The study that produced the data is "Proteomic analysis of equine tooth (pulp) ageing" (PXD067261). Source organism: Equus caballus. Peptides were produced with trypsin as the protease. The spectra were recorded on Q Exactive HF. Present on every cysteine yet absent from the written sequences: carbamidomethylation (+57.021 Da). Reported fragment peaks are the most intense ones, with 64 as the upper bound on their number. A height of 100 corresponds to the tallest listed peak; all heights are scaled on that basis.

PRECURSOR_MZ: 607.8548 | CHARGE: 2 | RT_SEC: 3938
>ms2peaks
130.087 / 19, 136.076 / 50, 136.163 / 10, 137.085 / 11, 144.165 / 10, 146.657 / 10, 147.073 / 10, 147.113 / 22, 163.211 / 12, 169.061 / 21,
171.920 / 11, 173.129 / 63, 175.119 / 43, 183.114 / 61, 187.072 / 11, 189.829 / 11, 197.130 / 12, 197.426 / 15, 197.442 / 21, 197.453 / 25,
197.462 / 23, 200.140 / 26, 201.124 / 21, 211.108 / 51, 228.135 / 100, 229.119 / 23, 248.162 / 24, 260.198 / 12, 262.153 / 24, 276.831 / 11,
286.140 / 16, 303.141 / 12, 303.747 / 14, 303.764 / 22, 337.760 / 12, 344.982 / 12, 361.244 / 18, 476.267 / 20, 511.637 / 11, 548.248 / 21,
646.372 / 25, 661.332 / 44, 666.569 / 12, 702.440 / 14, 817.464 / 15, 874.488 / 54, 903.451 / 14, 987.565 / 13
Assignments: y1-NH3 130.087 | y1 147.113 | a2 200.140 | b2-NH3 211.108 | b2 228.135 | y2 248.162 | int(LGD) 286.140 | y3 361.244 | y6 702.440 | y7 817.464 | y8 874.488 | y9 987.565
Top hit: LNLGDIVELTK
Confidence: secure, 99%
Modifications: none | Elemental formula: C54H95N13O18 | Calculated mass: 1213.6918 Da | Error: +2.7 ppm | Explained intensity: 33% | Bonds covered: 7 of 10 | Protein match: Proto-oncogene vav (VAV1, F6VK33) | Location: 619-629 | Species: Equus caballus | Precursor neutral mass: 1213.695 Da | Stretches of unproven order: L1-N2, I6-E8